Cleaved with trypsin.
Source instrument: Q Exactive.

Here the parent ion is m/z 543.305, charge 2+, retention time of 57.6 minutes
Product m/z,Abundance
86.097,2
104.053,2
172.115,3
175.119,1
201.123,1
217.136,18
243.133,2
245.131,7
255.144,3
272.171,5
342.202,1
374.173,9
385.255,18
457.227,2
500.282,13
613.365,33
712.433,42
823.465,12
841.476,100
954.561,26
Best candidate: MLEVLDIPR
Estimated probability: 99%
Molecular formula: C48H84N12O14S; Calculated mass: 1084.5951 Da; Bonds covered: 8 of 8; Observed mass: 1084.595 Da; Order not shown by the fragments: none
Peak annotations:
y1	175.119
y2	272.171
y3	385.255
y4	500.282
y5	613.365
y6	712.433
y7	841.476
y8	954.561
b2	245.131
b3	374.173
y2-NH3	255.144
y7-H2O	823.465
a2	217.136
internal-LE	243.133
internal-LEV	342.202
internal-EVLD	457.227
imm L/I	86.097
imm M	104.053